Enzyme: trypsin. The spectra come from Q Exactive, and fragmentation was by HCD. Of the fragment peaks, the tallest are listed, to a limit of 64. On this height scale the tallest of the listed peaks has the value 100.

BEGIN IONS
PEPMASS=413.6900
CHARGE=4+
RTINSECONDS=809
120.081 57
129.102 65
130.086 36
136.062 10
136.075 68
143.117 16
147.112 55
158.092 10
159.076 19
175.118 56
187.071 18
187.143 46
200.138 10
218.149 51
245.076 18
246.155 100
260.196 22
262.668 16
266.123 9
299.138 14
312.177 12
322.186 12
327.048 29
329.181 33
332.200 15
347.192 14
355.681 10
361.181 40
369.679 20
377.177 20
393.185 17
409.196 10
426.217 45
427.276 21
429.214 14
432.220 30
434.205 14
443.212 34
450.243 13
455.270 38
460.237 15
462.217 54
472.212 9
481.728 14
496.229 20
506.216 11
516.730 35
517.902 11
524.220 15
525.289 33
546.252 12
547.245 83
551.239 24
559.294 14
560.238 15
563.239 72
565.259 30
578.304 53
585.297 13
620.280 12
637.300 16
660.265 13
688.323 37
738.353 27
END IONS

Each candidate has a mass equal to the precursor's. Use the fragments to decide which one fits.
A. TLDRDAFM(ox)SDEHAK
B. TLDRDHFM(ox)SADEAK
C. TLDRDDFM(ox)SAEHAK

Answer: B (TLDRDHFM(ox)SADEAK). b and y ions matched in the spectrum: 2 for A, 10 for B and 2 for C.

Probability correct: 99%
What each peak is: 120.081 = imm F | 129.102 = y1-H2O | 130.086 = y1-NH3 | 147.112 = y1 | 187.143 = a2 | 200.138 = y2-H2O | 218.149 = y2 | 329.181 = y3-H2O | 347.192 = y3 | 369.679 = b6 2+ | 409.196 = internal-RDH | 434.205 = b7-H2O 2+ | 443.212 = b7 2+ | 462.217 = y4 | 516.730 = b8 2+ | 524.220 = internal-DRDH | 551.239 = b9-H2O 2+ | 560.238 = b9 2+ | 620.280 = y6 | 738.353 = b6
Probable second peptide in the scan: ALHQAGLDADAR (3+), giving 175.118 = y1 | 246.155 = y2 | 322.186 = b3 | 361.181 = y3 | 432.220 = y4 | 450.243 = b4 | 547.245 = y5 | 578.304 = b6